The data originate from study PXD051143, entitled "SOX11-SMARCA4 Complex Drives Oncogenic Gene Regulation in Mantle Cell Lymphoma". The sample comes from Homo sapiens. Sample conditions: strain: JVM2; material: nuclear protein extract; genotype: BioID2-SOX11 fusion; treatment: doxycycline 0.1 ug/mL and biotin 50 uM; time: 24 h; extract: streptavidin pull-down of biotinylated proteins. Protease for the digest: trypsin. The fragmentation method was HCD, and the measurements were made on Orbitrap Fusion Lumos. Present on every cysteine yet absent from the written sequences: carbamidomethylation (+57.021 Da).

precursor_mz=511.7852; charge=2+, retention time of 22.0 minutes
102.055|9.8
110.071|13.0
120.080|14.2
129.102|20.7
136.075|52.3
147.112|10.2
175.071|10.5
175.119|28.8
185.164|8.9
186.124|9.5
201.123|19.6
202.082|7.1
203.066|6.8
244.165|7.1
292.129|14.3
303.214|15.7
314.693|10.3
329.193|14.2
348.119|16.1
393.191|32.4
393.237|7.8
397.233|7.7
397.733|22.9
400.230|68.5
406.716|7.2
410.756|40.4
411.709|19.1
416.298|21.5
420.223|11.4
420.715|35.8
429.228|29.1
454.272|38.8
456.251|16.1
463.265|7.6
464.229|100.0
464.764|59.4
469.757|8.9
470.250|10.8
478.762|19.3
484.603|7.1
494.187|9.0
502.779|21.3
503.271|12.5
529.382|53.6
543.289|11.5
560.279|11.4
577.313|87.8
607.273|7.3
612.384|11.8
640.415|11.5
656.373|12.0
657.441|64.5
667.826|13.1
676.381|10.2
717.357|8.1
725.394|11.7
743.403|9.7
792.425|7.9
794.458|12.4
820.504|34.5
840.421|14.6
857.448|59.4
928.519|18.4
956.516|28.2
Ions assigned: imm. Y (136.075), a2 (175.071), y1 (175.119), b2 (203.066), y2 (303.214), b3-H2O (348.119), y6 2+ (410.756), y3 (416.298), y7 2+ (454.272), b4 (494.187), p-H2O 2+ (502.779), p-NH3 2+ (503.271), y4 (529.382), b5 (607.273), y5-NH3 (640.415), y5 (657.441), y6 (820.504)
ID: DSYQLLKR (confident)
Protein: Transcription initiation factor TFIID subunit 5 (TAF5, Q15542) | Protein positions: 312-319 | Species: Homo sapiens | Residues the ladder does not order: none
Probable second peptide in the scan: KREELSNVLAAM(+15.99)R, 3+, precursor 511.61. Ions: y3 (393.191), y4 (464.229), b4 (543.289), y5 (577.313), b5 (656.373), y6 (676.381), b6 (743.403), b7 (857.448), b8 (956.516)